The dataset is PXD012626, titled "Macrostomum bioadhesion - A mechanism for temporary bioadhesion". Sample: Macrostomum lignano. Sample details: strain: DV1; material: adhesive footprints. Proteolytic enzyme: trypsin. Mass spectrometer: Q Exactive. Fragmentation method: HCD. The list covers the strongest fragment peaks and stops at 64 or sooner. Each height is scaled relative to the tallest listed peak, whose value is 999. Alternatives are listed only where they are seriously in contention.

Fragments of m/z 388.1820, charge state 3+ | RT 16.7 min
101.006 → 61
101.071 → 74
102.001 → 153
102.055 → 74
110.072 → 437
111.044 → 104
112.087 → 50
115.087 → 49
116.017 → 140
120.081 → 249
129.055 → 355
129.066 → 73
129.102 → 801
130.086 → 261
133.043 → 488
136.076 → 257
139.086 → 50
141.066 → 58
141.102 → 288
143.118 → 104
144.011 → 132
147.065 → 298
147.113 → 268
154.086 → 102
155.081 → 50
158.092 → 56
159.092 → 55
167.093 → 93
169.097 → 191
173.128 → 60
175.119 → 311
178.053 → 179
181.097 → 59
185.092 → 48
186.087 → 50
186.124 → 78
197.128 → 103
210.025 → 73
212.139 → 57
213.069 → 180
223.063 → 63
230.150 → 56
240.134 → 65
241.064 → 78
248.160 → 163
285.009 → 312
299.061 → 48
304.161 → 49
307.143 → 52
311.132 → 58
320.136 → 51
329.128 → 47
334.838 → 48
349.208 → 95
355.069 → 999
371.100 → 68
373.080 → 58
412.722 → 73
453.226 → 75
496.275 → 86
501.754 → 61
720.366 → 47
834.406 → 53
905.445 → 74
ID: C(cam)PANSHFTTK - 99%
Molecular formula: C49H75N15O16S
Theoretical neutral mass: 1161.5237 Da
Matched intensity: 35%
Cleavages seen: 8 of 9
Source protein: VWFA domain-containing protein (BOX15_Mlig022224g1, A0A267GJ37)
Location: 1024-1033
Species: Macrostomum lignano
Fragment annotation:
- y(1)-H2O, 129.102
- a(1), 133.043
- imm H, 110.072
- y(1), 147.113
- y(1)-NH3, 130.086
- imm F, 120.081
- y(2), 248.160
- y(3), 349.208
- y(4), 496.275
- y(8)++, 453.226
- y(8), 905.445
- y(9)++, 501.754
- y(2)-H2O, 230.150
- y(7), 834.406
- y(9)+++, 334.838
- b(3), 329.128
- y(6), 720.366